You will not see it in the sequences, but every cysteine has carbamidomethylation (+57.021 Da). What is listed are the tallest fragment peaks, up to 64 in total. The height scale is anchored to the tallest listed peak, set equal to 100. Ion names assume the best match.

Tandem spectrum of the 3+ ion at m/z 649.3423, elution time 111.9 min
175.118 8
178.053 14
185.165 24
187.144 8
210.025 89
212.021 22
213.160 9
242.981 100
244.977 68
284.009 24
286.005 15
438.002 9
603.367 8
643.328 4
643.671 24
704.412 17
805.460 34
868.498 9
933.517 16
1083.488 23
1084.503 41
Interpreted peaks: 175.118: y(1) | 603.367: y(5) | 643.328: b(5) | 643.671: precursor-NH3(3+) | 704.412: y(6) | 805.460: y(7) | 933.517: y(8)
Hits: {"REDKNLEQQTTMALIR": "90%"}
Modified residues: none; Calculated mass: 1945.0051 Da; Intensity explained: 20%; Bonds covered: 6 of 15; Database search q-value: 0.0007; Observed mass: 1945.005 Da

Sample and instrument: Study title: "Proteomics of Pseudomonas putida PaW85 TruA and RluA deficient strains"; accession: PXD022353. The sample analysed here came from Pseudomonas putida KT2440. Sample conditions: strain: PaW85 (KT2440 isogenic); material: whole cells; genotype: wild type; medium: M9 glucose + casamino acids; time: mid-log phase. Digestion protease: trypsin. The data come from LTQ Orbitrap XL.